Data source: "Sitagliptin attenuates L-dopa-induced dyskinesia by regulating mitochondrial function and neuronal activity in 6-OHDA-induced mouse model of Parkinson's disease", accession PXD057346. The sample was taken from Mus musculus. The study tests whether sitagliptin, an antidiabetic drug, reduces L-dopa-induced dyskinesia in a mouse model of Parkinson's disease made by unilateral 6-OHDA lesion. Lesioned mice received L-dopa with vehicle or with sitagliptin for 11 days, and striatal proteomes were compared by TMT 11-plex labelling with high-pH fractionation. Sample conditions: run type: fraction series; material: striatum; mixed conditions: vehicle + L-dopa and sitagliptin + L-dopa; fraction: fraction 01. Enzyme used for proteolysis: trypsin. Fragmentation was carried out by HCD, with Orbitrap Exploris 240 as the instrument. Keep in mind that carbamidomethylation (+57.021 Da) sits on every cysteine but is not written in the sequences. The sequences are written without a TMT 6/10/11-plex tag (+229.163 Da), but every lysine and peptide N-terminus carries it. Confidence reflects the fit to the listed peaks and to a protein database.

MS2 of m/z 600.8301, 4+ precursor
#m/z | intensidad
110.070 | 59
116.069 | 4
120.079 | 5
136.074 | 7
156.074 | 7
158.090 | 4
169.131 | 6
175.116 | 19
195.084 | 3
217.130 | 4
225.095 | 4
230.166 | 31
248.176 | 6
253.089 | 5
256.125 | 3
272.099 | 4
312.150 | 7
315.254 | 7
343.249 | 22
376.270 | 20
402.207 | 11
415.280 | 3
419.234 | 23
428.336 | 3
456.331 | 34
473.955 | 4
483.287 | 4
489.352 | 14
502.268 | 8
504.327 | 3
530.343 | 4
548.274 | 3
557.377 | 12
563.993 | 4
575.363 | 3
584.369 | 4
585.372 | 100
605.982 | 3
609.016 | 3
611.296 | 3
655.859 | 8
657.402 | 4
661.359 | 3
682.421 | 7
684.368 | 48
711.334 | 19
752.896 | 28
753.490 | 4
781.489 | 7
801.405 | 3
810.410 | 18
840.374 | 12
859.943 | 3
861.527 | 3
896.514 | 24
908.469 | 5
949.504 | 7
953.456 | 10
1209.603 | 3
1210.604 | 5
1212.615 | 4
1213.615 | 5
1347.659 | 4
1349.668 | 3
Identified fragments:
* 175.116 = y1+
* 419.234 = y3+
* 548.274 = y4+
* 711.334 = y5+
* 840.374 = y6+
* 953.456 = y7+
* 655.859 = y8++
* 684.368 = y9++
* 752.896 = y10++
* 502.268 = y10+++
* 810.410 = y11++
* 859.943 = y12++
* 908.469 = y13++
* 605.982 = y13+++
* 343.249 = b1+
* 456.331 = b2+
* 585.372 = b3+
* 682.421 = b4+
* 781.489 = b5+
* 896.514 = b6+
* 483.287 = b9+++
* 563.993 = b11+++
* 661.359 = b13+++
* 158.090 = y1-NH3+
* 402.207 = y3-NH3+
* 801.405 = y11-H2O++
* 315.254 = a1+
* 428.336 = a2+
* 557.377 = a3+
* 753.490 = a5+
* 195.084 = internal-HG
* 225.095 = internal-DH-CO
* 253.089 = internal-DH
* 312.150 = internal-PVD
* 415.280 = internal-GK
* 657.402 = internal-GKIE
* 110.070 = imm. H
* 120.079 = imm. F
* 136.074 = imm. Y
* 230.166 = whole tag
Proposed peptides:
- LLEPVDHGKIEYEPFR	0.99
PTMs: only the fixed ones | Molecular formula: C106[13C]8H176N24[15N]2O30 | Precursor error: -14.2 ppm | Intensity explained: 82% | Cleavages seen: 14 of 15 | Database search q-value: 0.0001 | Protein match: Probable ATP-dependent RNA helicase DDX46 (Ddx46, Q569Z5) | Residues: 317-332 | Protein's organism: Mus musculus